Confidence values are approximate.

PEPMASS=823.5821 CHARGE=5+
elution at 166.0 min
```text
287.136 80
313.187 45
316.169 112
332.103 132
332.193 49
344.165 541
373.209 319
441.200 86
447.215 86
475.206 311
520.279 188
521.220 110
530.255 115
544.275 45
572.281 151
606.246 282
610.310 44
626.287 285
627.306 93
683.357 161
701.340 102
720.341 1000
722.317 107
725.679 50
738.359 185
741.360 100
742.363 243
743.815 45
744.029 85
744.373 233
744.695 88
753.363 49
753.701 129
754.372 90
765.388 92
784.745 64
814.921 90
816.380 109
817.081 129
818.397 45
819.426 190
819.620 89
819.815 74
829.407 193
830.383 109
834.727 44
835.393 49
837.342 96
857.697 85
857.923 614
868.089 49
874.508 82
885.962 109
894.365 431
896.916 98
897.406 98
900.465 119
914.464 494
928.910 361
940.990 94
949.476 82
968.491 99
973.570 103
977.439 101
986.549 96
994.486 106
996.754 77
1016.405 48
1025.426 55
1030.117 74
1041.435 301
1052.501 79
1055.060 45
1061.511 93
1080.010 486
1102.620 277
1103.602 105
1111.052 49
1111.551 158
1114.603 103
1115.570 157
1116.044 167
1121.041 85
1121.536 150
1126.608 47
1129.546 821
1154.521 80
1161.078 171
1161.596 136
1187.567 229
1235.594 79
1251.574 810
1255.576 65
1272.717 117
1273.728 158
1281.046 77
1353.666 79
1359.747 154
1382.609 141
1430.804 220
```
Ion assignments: {"332.193": "y3", "447.215": "y4", "722.317": "y6", "837.342": "y7", "894.365": "y8", "1041.435": "y9", "521.220": "y9 2+", "1154.521": "y10", "1251.574": "y11", "626.287": "y11 2+", "1382.609": "y12", "928.910": "y16 2+", "683.357": "b13 2+", "829.407": "b15 2+", "857.923": "b16 2+", "572.281": "b16 3+", "914.464": "b17 2+", "994.486": "b18 2+", "701.340": "b19 3+", "1080.010": "b20 2+", "720.341": "b20 3+", "1129.546": "b21 2+", "753.363": "b21 3+", "530.255": "y5-CH4SO", "977.439": "y9-CH4SO", "1187.567": "y11-CH4SO", "896.916": "y16-CH4SO 2+", "1235.594": "b12-NH3", "1121.041": "b21-NH3 2+", "332.103": "int(C[Carbamidomethyl]NG)", "475.206": "int(PMVM[Oxidation])", "606.246": "int(PMVM[Oxidation]M)", "753.701": "b21 3+ M+1", "1121.536": "b21-NH3 2+ M+1"}
Interpretation: TRAFITHSGSHGIYEGIC[Carbamidomethyl]NGVPMVM[Oxidation]MPLFGDQM[Oxidation]DNAK, low; else TRAFITHSGSHGIYEGIC[Carbamidomethyl]NGVPM[Oxidation]VMMPLFGDQM[Oxidation]DNAK, very low
The peaks do not settle the modification site.
Observed mass: 4112.874 Da
Likely co-fragmented peptide: SQASGIEVIQLFPEK [z=2] - b3 287.136, y3 373.209, y4 520.279, b6 544.275, y7 874.508, y8 973.570, y9 1102.620, b11 1126.608, y11 1272.717, y12 1359.747

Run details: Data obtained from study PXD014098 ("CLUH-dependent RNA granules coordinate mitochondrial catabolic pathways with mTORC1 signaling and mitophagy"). The sample is from Mus musculus. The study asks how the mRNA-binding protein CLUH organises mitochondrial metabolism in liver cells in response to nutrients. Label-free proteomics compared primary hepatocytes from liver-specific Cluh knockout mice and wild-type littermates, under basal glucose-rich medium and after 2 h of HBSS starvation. Experimental condition: material: primary hepatocytes; genotype: liver-specific Cluh knockout. Proteins were digested with trypsin. Spectra from Q Exactive, fragmentation method HCD.